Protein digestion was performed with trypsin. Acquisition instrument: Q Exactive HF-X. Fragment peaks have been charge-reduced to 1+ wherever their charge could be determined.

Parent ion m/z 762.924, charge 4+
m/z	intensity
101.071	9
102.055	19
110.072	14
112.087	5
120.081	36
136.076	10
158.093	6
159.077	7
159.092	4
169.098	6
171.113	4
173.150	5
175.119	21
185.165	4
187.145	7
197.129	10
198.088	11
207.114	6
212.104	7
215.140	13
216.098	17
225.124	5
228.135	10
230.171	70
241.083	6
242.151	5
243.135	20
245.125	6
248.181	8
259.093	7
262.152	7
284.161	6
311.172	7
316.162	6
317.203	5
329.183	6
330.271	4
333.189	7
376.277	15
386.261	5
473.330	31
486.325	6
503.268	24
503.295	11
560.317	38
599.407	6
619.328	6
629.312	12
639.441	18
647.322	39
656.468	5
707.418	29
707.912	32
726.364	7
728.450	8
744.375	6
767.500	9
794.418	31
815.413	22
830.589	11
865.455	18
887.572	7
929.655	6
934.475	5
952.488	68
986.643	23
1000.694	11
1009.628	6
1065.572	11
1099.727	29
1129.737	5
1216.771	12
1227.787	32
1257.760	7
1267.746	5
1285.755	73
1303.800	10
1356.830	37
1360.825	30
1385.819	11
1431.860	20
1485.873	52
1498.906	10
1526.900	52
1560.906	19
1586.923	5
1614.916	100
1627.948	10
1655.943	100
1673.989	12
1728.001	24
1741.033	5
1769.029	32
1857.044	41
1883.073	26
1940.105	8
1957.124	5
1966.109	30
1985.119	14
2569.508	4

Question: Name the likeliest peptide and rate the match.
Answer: (tmt)-SADGSPALK(tmt)QIEINTISASFGGLASR - almost certain

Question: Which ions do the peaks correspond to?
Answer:
- 101.071: Q immonium
- 102.055: E immonium
- 112.087: R-NH3 immonium
- 120.081: F immonium
- 158.093: y(1)-NH3
- 159.077: internal SA
- 169.098: internal PA
- 171.113: internal GL
- 175.119: y(1)
- 187.145: internal TI-CO
- 197.129: internal TI-H2O
- 198.088: internal NT-H2O
- 215.140: internal TI
- 216.098: internal NT
- 225.124: internal IE-H2O
- 228.135: internal IN
- 230.171: whole tag
- 242.151: internal QI
- 243.135: internal IE
- 245.125: y(2)-NH3
- 262.152: y(2)
- 311.172: internal INT-H2O
- 316.162: y(3)-NH3
- 317.203: b(1)
- 329.183: internal INT
- 333.189: y(3)
- 486.325: internal K(tmt)Q
- 503.268: b(3)
- 503.295: y(5)
- 560.317: y(6)
- 599.407: internal LK(tmt)Q
- 619.328: a(5)
- 629.312: b(5)-H2O
- 639.441: internal PALK(tmt)
- 647.322: b(5)
- 707.418: b(10)(2+)
- 726.364: b(6)-H2O
- 728.450: internal K(tmt)QIE
- 744.375: b(6)
- 767.500: internal PALK(tmt)Q
- 794.418: y(8)
- 815.413: b(7)
- 865.455: y(9)
- 934.475: y(10)-H2O
- 952.488: y(10)
- 1065.572: y(11)
- 1257.760: a(9)
- 1267.746: b(9)-H2O
- 1285.755: b(9)
- 1498.906: a(11)
- 1526.900: b(11)
- 1627.948: a(12)
- 1655.943: b(12)
- 1741.033: a(13)
- 1769.029: b(13)
- 1883.073: b(14)
- 1966.109: b(15)-H2O

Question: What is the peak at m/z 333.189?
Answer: What appears at m/z 333.189 is y(3), namely the last 3 residues (ASR), charge 1+.